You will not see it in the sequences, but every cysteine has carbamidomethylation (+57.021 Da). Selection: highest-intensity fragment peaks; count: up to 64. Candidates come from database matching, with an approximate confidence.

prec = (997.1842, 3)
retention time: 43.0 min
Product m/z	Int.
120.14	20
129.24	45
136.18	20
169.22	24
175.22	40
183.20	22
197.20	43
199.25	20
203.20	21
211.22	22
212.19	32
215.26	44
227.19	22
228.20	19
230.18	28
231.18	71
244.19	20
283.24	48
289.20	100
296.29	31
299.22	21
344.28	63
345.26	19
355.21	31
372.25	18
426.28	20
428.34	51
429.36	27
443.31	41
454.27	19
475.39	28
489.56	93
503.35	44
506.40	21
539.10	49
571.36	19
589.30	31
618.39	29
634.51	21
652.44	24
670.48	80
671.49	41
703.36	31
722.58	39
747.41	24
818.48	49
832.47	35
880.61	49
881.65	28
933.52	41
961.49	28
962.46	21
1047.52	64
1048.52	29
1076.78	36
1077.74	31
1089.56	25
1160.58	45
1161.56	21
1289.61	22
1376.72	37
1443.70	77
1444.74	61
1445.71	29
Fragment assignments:
175.22: y1
289.20: y2
475.39: y4
589.30: y5
703.36: y6
832.47: y7
961.49: y8
1089.56: y9
1443.70: y12
722.58: y12²⁺
1160.58: y21²⁺
231.18: b2
344.28: b3
443.31: b4
670.48: b6
880.61: b8
489.56: b9²⁺
1076.78: b10
539.10: b10²⁺
426.28: b4-NH3
652.44: b6-H2O
203.20: a2
571.36: b5 or y5-H2O
671.49: b6 isotope
881.65: b8 isotope
962.46: y8 isotope
1077.74: b10 isotope
1444.74: y12 isotope
Best hit: TELVKVPLPVVAQTAPEQQEENNADNR - very strong
Precursor error: +5.2 ppm | Cleavages seen: 16 of 26 | Species: Escherichia coli | Order taken from the database: T1-E2, K5-V6, P7-L8, V11-A15, P16-Q18, A24-D25

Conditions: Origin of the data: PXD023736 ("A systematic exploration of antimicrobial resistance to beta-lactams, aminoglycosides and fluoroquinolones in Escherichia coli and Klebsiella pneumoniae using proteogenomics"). Organism: Escherichia coli. Sample conditions: material: cell pellet; medium: Mueller-Hinton II broth; time: overnight culture. The enzyme used for digestion was trypsin. Fragment spectra were generated by HCD and measured on Orbitrap Fusion Lumos. MS2 resolution: low (0.5 m/z tolerance).